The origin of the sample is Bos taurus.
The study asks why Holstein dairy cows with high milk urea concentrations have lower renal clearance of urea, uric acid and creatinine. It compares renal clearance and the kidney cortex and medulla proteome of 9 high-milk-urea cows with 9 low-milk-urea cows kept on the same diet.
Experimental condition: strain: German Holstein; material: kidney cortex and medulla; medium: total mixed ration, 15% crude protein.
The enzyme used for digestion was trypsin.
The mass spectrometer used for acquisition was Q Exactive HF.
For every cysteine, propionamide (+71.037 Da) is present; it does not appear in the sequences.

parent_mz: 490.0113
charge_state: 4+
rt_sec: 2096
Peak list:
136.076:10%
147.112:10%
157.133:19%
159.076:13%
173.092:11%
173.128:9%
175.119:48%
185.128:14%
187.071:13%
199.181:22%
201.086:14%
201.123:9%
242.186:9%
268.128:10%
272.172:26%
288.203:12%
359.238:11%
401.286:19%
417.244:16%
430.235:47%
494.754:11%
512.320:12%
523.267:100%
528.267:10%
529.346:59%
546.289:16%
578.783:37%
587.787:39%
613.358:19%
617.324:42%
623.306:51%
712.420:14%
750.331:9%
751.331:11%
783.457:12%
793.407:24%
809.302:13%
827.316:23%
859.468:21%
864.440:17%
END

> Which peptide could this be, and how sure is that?
LKELEVAEGEGGKAELER
Certainty: 99%

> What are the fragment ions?
175.12,y(1)
417.24,y(3)
546.29,y(4)
617.32,y(5)
859.47,y(8)
430.24,y(8)++
494.75,y(9)++
523.27,y(10)++
587.79,y(11)++
623.31,y(12)++
242.19,b(2)
613.36,b(5)
712.42,b(6)
783.46,b(7)
578.78,y(11)-H2O++
159.08,int. EG-CO
173.09,int. AE-CO
187.07,int. EG
201.09,int. AE

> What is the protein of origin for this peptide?
Hsp90 co-chaperone Cdc37 (CDC37, Q5EAC6), residues 68 to 85.

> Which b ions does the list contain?
b2, b5, b6 and b7.